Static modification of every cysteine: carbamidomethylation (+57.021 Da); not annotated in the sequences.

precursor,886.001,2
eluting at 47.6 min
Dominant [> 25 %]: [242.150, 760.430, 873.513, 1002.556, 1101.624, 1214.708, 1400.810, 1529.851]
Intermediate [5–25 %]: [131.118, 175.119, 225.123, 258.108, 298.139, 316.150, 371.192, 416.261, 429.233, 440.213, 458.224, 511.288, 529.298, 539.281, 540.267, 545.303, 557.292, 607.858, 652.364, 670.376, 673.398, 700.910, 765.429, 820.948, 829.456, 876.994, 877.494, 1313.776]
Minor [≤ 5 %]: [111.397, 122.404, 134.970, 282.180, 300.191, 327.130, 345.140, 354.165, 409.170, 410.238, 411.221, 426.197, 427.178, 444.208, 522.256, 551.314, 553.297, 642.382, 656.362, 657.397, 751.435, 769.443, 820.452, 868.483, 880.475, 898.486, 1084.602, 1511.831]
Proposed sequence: LQESVIVEISKEQIR
Posterior probability: 99%
Mods: none
Calculated mass: 1769.9887 Da
Explained intensity: 92%
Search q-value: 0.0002
Observed mass: 1769.987 Da
Stretches of unproven order: Q13-I14
Fragment matches: y_1 175.119; b_2-NH3 225.123; b_2 242.150; QE internal 258.108; SVI-H2O internal 282.180; ESV-H2O internal 298.139; SVI internal 300.191; ESV internal 316.150; QES-H2O internal 327.130; QES internal 345.140; b_3-NH3 354.165; b_3 371.192; y_3 416.261; ESVI internal 429.233; b_4-H2O 440.213; QESV internal 444.208; b_4 458.224; a_5 529.298; b_5-H2O 539.281; b_5-NH3 540.267; y_4 545.303; y_9^2+ 551.314; b_5 557.292; y_10^2+ 607.858; a_6 642.382; b_6-H2O 652.364; y_11^2+ 657.397; b_6 670.376; y_5 673.398; y_12^2+ 700.910; b_7-H2O 751.435; y_6 760.430; y_13^2+ 765.429; b_7 769.443; y_14-H2O^2+ 820.452; y_14-NH3^2+ 820.948; y_14^2+ 829.456; y_7 873.513; precursor-H2O^2+ 876.994; precursor-NH3^2+ 877.494; b_8-H2O 880.475; b_8 898.486; y_8 1002.556; y_9-NH3 1084.602; y_9 1101.624; y_10 1214.708; y_11 1313.776; y_12 1400.810; y_13-H2O 1511.831; y_13 1529.851

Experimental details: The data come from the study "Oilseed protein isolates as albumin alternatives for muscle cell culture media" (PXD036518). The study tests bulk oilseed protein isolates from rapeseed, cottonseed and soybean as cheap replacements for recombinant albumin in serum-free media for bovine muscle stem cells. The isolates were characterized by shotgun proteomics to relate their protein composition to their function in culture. Sample details: organism: Glycine max; material: soybean protein isolate; extract: alkaline extraction, acid precipitation, soluble at pH 7.2, ultrafiltration 3 kDa. The digesting enzyme was trypsin. Instrument: Orbitrap Exploris 480, HCD.